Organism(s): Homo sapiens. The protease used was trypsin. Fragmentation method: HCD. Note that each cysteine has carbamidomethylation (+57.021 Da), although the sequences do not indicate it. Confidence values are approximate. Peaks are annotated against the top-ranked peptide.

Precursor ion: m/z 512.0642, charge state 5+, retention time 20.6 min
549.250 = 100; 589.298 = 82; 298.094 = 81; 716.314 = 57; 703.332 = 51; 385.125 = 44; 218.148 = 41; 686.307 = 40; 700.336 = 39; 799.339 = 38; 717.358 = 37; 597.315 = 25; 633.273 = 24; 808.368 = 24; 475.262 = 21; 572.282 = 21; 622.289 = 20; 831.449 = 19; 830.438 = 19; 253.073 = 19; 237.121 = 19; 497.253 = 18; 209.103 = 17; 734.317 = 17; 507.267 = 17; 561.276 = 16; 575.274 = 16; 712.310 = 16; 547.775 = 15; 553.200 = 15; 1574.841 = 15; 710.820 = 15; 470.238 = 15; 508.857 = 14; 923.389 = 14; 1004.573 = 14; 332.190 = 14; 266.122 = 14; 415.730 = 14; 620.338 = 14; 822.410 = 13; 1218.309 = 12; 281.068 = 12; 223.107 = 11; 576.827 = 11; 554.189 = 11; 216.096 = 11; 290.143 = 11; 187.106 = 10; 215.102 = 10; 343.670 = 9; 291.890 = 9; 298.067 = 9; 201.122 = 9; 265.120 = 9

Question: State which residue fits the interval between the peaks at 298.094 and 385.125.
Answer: The separation is 87.031, consistent with serine (S) at residue mass 87.032.

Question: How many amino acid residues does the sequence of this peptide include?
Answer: 21 residues in total.

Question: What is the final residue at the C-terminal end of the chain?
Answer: Arginine, written R.

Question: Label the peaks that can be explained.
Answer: 290.143 -> y(2) | 475.262 -> y(4) | 589.298 -> y(5) | 717.358 -> y(6) | 830.438 -> y(7) | 415.730 -> y(7)^2+ | 497.253 -> y(8)^2+ | 547.775 -> y(9)^2+ | 597.315 -> y(10)^2+ | 298.094 -> b(2) | 385.125 -> b(3) | 572.282 -> y(5)-NH3 | 700.336 -> y(6)-NH3 | 553.200 -> b(4)-H2O

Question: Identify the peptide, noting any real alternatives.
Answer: CHSWKNTALHKVTYLQNGKDR
P(correct): 0.99
Lower-ranked matches: none close

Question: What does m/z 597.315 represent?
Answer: You are looking at y(10)^2+ at m/z 597.315, which corresponds to the last 10 residues (VTYLQNGKDR), charge 2+.

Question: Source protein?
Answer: Low affinity immunoglobulin gamma Fc region receptor III-B (FCGR3B, O75015), residues 128 to 148.

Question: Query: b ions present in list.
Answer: b2 and b3.